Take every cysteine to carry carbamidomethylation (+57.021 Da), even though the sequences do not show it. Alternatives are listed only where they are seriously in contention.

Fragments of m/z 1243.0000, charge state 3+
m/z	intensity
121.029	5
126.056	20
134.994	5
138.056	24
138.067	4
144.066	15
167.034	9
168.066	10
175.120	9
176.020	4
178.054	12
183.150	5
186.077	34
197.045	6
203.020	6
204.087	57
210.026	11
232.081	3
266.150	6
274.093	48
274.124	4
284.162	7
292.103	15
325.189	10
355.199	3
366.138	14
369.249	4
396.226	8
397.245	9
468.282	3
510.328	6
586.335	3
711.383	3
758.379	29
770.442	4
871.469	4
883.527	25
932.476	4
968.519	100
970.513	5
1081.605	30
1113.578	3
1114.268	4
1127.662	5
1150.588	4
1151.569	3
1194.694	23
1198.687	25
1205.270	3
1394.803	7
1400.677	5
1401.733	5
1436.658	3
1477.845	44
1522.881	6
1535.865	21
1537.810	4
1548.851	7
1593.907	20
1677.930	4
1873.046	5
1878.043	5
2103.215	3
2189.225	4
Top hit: IKGTTPTALPFAPVQAPSVILPLPGQSVDR with O-linked sugar of composition HexNAc1Hex1NeuAc1 (+656.228 Da); the site is not settled
Match confidence: fairly confident, 90%
Competing matches: none
Peak labels: y1 at 175.12; y7 at 758.38; y8 at 871.47; y9 at 968.52; y10 at 1081.61; y11 at 1194.69; y14 at 1477.85; y15 at 1548.85; y18 at 1873.05; b8 at 770.44; b9 at 883.53; b11 at 1127.66; b12 at 1198.69; b14 at 1394.80; b15 at 1522.88; b16 at 1593.91; b21 at 2103.22; oxonium HexNAc fragment at 138.06; oxonium HexNAc fragment at 144.07; oxonium HexNAc-2H2O at 168.07; oxonium HexNAc-H2O at 186.08; oxonium HexNAc at 204.09; oxonium NeuAc-H2O at 274.09; oxonium NeuAc at 292.10; oxonium HexHexNAc at 366.14; Y0^2 at 1535.87; int(PSV-H2O) at 266.15; int(PSV) at 284.16; int(PVQ) at 325.19; int(APSV) at 355.20; int(APVQ) at 396.23; int(PSVI) at 397.25; int(PSVIL) at 510.33

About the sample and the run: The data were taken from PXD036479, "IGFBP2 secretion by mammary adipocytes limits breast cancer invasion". The sample derives from Homo sapiens. Recorded for this sample: material: conditioned medium; extract: GFP-trap immunoprecipitation after DTBP cross-linking. Protease for the digest: trypsin. Data were collected with HCD fragmentation on Q Exactive HF.